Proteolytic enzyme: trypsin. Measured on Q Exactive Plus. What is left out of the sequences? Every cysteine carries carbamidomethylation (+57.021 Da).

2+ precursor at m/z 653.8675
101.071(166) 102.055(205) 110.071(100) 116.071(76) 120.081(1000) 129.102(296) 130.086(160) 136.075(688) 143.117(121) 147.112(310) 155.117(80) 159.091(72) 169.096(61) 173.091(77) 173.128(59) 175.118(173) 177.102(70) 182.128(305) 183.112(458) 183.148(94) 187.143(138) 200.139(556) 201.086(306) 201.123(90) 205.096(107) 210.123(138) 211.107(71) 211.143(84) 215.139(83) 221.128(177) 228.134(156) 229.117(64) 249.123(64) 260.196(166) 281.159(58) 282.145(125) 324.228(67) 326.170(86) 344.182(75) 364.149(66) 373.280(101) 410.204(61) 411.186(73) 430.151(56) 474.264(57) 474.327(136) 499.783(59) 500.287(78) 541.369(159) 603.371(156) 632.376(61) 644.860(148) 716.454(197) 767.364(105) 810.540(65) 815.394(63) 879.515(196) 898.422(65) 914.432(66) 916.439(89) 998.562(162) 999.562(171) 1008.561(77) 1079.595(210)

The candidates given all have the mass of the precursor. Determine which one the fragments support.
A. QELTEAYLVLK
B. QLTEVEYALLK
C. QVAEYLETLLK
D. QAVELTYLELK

The answer is C. Matched b and y ions stand at 2 for A, 3 for B, 10 for C and 4 for D.

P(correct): 99%
Ion assignments:
- 101.071: a1
- 102.055: imm. E
- 129.102: y1-H2O
- 130.086: y1-NH3
- 136.075: imm. Y
- 147.112: y1
- 173.091: int. AE-CO
- 187.143: int. TL-CO
- 200.139: a2
- 201.086: int. AE
- 210.123: b2-H2O
- 211.107: b2-NH3
- 215.139: int. TL
- 228.134: b2
- 260.196: y2
- 281.159: b3-H2O
- 282.145: b3-NH3
- 326.170: int. LET-H2O
- 344.182: int. LET
- 364.149: int. AEY
- 373.280: y3
- 410.204: b4-H2O
- 411.186: b4-NH3
- 474.327: y4
- 603.371: y5
- 644.860: parent-H2O 2+
- 716.454: y6
- 815.394: b7-H2O
- 879.515: y7
- 916.439: b8-H2O
- 1008.561: y8
- 1079.595: y9